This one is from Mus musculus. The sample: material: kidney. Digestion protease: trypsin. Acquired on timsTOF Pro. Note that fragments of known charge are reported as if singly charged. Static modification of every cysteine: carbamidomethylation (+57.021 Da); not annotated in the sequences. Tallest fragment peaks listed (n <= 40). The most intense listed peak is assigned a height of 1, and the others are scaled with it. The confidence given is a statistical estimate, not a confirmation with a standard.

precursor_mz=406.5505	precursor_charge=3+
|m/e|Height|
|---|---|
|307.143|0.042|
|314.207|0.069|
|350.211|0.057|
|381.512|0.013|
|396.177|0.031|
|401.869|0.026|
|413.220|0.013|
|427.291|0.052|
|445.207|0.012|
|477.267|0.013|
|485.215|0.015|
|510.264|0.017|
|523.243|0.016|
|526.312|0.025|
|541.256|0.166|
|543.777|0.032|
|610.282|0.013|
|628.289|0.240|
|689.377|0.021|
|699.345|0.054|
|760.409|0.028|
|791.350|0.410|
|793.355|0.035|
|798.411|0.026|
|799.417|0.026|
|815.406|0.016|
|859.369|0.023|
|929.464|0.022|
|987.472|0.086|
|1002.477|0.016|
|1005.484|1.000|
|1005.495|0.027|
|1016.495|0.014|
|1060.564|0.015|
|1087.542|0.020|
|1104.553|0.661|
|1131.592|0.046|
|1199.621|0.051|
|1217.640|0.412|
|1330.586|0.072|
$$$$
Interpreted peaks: 307.143 is y2 +CK; 541.256 is y4 +PH; 628.289 is y5 +S; 791.350 is y6 +Y; 396.177 is y6++; 1005.484 is y7 +K[hydroxyisobutyryl]; 1104.553 is y8 +V; 427.291 is b3 +IVK[hydroxyisobutyryl]; 523.243 is y4-H2O; 610.282 is y5-H2O; 987.472 is y7-H2O; 543.777 is y8-H2O++; 1217.640 is parent; 314.207 is internal-VK[hydroxyisobutyryl]; 485.215 is internal-YSPH
Candidates:
1. IVK[hydroxyisobutyryl]YSPHCK: 0.90
Modified residues: hydroxyisobutyrylation on K3
Precursor mass error: +1.8 ppm
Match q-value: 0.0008
Organism: Mus musculus
Neutral mass: 1216.630 Da
Residues whose order the peaks leave open: P6-H7, C8-K9